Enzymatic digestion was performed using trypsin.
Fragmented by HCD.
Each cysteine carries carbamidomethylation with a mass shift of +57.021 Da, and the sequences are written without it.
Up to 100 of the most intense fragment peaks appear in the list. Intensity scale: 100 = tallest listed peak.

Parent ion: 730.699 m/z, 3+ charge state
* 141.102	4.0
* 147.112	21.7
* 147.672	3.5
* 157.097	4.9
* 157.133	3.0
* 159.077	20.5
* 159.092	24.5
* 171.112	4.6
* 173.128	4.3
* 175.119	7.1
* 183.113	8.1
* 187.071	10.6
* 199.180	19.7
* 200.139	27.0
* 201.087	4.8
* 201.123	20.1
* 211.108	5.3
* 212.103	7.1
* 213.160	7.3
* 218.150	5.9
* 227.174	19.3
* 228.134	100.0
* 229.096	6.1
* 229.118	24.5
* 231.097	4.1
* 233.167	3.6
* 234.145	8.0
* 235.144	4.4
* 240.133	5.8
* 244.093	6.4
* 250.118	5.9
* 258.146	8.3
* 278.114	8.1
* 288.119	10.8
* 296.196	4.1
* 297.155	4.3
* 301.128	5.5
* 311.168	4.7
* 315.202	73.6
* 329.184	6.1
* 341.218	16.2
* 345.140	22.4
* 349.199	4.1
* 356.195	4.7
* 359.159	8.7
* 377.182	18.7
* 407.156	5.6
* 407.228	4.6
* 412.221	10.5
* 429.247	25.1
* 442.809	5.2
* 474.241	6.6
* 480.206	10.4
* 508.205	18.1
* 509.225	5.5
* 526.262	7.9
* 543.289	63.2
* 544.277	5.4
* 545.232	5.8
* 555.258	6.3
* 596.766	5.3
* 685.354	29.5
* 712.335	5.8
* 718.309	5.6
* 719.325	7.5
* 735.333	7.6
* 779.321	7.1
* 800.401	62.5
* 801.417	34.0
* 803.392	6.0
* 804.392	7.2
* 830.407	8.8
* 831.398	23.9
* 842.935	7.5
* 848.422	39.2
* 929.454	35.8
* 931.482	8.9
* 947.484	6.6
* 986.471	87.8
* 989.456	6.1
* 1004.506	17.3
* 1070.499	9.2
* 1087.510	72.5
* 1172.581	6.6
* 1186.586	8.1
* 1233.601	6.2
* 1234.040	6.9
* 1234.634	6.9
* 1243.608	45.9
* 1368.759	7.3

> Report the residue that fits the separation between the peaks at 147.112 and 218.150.
Subtraction gives 71.038, which matches the residue mass of alanine (A) (71.037).

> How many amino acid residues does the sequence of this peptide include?
It contains 20 residues.

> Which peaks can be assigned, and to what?
y1 147.112 | y2 218.150 | y3 315.202 | y4 429.247 | y5 543.289 | y7 800.401 | y8 929.454 | y9 986.471 | y10 1087.510 | y11 1186.586 | y12 1243.608 | b2 228.134 | b3 341.218 | b6 685.354 | b7 848.422 | b8 947.484 | b9 1004.506 | y2-NH3 201.123 | y4-NH3 412.221 | y5-NH3 526.262 | y6-NH3 712.335 | y10-NH3 1070.499 | b2-NH3 211.108 | b7-H2O 830.407 | b7-NH3 831.398 | a2 200.139 | internal VG 157.097 | internal TG 159.077 | internal GE 187.071 | internal EA 201.087 | internal NP 212.103 | internal TE 231.097 | internal GVT-H2O 240.133 | internal EN 244.093 | internal NY-CO 250.118 | internal GVT 258.146 | internal NY 278.114 | internal TGE 288.119 | internal WN 301.128 | internal NIT 329.184 | internal TEN 345.140 | internal TGEA 359.159 | internal NYV 377.182 | internal ENY 407.156 | internal TENY 508.205 | Imm-W 159.092

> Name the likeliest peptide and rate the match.
INITENYVGVTGEAWNNPAK (99%)

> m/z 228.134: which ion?
What appears at m/z 228.134 is b2, namely the first 2 residues (IN), charge 1+.

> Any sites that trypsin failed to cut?
No.

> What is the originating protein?
ABC-type transport system substrate-binding protein (rbsB, Q6MQM0, Bdellovibrio bacteriovorus), residues 188 to 207.